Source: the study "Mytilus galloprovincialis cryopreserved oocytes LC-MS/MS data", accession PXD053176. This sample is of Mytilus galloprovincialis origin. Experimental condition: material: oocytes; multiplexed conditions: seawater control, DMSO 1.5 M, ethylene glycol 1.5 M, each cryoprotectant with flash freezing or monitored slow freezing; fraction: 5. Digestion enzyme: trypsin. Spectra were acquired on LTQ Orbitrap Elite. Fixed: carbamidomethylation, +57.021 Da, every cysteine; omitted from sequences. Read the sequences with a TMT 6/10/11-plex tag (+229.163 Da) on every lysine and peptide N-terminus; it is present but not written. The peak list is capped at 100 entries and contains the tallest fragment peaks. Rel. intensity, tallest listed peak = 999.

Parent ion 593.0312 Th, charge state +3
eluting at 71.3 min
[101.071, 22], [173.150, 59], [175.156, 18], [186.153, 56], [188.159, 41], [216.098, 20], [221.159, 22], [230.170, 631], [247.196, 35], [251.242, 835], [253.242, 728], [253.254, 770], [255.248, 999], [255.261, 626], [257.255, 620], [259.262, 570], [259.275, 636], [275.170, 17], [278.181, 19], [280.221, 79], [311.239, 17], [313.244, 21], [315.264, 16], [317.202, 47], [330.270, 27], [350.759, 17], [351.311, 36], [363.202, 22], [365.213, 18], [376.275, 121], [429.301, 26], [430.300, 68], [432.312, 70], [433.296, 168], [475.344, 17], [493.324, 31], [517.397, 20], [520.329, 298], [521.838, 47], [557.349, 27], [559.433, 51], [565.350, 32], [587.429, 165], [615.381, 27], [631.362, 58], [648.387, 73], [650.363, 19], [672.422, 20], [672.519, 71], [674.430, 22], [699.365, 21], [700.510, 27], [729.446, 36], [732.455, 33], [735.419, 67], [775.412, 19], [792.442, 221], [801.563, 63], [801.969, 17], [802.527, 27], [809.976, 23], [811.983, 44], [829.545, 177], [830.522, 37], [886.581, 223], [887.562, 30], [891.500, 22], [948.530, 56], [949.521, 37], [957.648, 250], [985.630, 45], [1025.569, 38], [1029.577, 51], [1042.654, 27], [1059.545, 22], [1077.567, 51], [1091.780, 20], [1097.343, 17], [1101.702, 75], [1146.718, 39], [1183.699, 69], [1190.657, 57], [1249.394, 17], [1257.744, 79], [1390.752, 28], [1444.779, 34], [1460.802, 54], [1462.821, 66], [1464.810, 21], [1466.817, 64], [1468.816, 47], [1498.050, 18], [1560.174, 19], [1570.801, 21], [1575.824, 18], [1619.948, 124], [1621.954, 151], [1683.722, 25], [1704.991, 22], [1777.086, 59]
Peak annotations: 101.071 = imm Q | 230.170 = cleaved tag | 350.759 = b2^2 | 376.275 = y1 | 433.296 = y2 | 493.324 = b5^2 | 520.329 = y3 | 521.838 = b6^2 | 559.433 = a1 | 565.350 = b7^2 | 587.429 = b1 | 631.362 = y4-NH3 | 648.387 = y4 | 672.519 = a2 | 700.510 = b2 | 735.419 = y5 | 775.412 = y6-NH3 | 792.442 = y6 | 801.563 = a3 | 829.545 = b3 | 886.581 = b4 | 891.500 = y7 | 948.530 = y8 | 957.648 = a5 | 985.630 = b5 | 1042.654 = b6 | 1077.567 = y9 | 1190.657 = y10 | 1257.744 = b8 | 1777.086 = parent
Peptide candidates:
1. KIEGVGSQSGK - 99%
Modified residues: only the fixed ones
Error: +0.2 ppm
Matched intensity: 29%
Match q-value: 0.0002
Protein match: Peptidyl-prolyl cis-trans isomerase (MGAL_10B026660, A0A8B6BIH5)
Residues: 155-165
Organism: Mytilus galloprovincialis
Precursor neutral mass: 1776.072 Da
Stretches of unproven order: none